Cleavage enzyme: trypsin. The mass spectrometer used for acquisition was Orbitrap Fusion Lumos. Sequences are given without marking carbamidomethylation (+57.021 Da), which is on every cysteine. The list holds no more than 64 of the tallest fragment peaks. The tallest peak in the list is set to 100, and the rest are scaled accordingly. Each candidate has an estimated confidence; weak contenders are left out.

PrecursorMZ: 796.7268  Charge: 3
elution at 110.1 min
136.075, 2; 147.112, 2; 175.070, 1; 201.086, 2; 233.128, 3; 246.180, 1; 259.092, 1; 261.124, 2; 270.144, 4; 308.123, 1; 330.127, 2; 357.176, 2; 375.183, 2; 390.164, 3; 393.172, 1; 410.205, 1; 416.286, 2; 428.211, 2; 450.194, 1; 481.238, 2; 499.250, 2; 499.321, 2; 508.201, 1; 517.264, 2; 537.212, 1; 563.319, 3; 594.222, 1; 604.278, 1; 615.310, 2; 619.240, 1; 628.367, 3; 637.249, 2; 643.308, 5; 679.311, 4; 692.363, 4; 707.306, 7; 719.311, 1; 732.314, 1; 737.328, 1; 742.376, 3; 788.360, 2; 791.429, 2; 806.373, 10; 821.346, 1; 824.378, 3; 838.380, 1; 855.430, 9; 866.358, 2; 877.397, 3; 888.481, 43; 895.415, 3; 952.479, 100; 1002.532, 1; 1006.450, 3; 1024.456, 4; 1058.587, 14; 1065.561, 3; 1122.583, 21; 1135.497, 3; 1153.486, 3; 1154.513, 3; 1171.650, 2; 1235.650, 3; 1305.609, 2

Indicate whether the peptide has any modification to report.
Yes, namely oxidation on M19.

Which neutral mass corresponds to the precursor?
(m/z − 1.00728) × 3 = 2387.159 Da.

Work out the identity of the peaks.
y1 at 147.112, y2 at 246.180, y4 at 416.286, y5 at 563.319, y6 at 692.363, y7 at 855.430, y7++ at 428.211, y8 at 952.479, y9 at 1065.561, y10 at 1122.583, y11 at 1235.650, b2 at 175.070, b4 at 375.183, b6 at 517.264, b9 at 824.378, b10 at 895.415, b11 at 1024.456, b12 at 1153.486, y5-CH4SO at 499.321, y6-CH4SO at 628.367, y7-CH4SO at 791.429, y8-CH4SO at 888.481, y10-CH4SO at 1058.587, b3-H2O at 270.144, b4-H2O at 357.176, b6-H2O at 499.250, b8-H2O at 643.308, b9-H2O at 806.373, b10-H2O at 877.397, b11-H2O at 1006.450, b12-H2O at 1135.497, b14-H2O at 1305.609, int AE at 201.086, int PY-CO at 233.128, int EE at 259.092, int PY at 261.124, int SGY at 308.123, int AEE at 330.127, int PYE at 390.164, int PYEM[+15.9949]G at 594.222, int PYEM[+15.9949]GL at 707.306, imm(Y) at 136.075

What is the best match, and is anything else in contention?
1) SSLSAASGYAEEIGLPYEM[+15.9949]GLVK (prob. 99%)